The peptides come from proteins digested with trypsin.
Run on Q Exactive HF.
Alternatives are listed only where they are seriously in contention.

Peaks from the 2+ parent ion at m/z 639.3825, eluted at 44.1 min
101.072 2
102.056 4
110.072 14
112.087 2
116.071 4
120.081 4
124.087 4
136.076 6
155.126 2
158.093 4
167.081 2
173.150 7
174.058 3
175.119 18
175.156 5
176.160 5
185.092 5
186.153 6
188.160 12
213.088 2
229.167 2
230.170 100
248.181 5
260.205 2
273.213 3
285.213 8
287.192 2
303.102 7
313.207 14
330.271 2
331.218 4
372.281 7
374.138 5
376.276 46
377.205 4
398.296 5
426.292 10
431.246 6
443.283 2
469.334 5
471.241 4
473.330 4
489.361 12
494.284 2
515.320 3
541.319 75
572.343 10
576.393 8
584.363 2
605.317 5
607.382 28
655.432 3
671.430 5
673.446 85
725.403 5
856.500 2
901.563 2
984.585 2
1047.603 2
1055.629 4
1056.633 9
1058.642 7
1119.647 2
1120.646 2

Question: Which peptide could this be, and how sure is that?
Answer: [TMT6plex]-M[Oxidation]LDPSIK[TMT6plex]
Match probability: 0.99

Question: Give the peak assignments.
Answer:
- tag ion, 230.170
- y1+, 376.276
- b1+, 377.205
- b2-CH4SO+, 426.292
- y2+, 489.361
- b3-CH4SO+, 541.319
- y3+, 576.393
- b3+, 605.317
- prec-CH4SO++, 607.382
- y4-H2O+, 655.432
- y4+, 673.446
- b5-CH4SO+, 725.403
- y6+, 901.563